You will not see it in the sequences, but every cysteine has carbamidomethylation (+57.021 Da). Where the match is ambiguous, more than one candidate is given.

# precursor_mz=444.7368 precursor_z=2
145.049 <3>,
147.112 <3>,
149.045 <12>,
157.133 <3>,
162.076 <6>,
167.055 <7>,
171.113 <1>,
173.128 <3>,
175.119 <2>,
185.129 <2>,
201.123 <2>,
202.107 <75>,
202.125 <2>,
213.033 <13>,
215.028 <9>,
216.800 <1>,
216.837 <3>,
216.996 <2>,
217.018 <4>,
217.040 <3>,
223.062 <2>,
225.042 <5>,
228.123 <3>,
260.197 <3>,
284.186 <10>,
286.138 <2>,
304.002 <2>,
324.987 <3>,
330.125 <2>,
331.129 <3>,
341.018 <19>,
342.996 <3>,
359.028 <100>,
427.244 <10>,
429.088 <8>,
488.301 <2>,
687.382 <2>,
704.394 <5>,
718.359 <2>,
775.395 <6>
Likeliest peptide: LGDVEDIK
Posterior probability: 90%
Modifications: none | Calculated monoisotopic mass: 887.4600 Da | Intensity explained: 3% | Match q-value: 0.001
Explained peaks: y1 = 147.11, b2 = 171.11, y2 = 260.20, b3 = 286.14, y6 = 718.36

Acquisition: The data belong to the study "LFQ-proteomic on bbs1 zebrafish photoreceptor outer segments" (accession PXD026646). The sample material stems from Danio rerio. The sample: material: photoreceptor outer segments (retina); genotype: bbs1 knockout; time: adult, 5 months; extract: sucrose gradient enriched outer segments. Digestion: trypsin. Instrument = Q Exactive HF; fragmentation = HCD.